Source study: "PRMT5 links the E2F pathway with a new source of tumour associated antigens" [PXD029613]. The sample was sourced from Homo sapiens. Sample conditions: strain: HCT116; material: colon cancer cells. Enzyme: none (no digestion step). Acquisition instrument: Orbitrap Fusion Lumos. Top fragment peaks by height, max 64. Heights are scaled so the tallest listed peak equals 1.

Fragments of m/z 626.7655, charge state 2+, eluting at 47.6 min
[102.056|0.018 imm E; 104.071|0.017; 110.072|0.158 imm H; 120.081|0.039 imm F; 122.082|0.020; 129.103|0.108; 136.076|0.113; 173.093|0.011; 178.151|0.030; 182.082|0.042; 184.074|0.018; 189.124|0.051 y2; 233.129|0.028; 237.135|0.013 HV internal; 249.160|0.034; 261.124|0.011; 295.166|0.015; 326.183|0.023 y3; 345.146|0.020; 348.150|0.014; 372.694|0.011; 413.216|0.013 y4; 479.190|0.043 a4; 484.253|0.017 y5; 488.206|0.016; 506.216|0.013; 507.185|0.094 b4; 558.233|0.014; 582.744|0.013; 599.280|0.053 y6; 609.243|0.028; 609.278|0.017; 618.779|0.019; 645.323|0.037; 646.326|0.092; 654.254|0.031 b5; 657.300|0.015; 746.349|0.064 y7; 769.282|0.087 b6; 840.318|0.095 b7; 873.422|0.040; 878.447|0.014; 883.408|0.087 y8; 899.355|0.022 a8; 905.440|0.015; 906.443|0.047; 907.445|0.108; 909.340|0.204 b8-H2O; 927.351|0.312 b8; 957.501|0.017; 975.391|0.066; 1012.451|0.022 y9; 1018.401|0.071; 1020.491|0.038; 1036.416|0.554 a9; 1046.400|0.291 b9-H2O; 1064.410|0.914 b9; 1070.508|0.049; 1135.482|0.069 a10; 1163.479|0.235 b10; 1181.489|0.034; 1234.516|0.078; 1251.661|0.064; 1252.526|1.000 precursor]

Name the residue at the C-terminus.
The residue is alanine (A).

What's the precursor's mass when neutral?
1251.516 Da, calculated as (m/z − 1.00728) × 2.

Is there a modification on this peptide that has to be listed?
Yep: cyclisation to pyroglutamate on the N-terminus.

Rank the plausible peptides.
(pyro)-QEEHFDASHVA [99%]

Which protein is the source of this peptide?
Acylamino-acid-releasing enzyme (APEH, P13798), residues 572 to 582.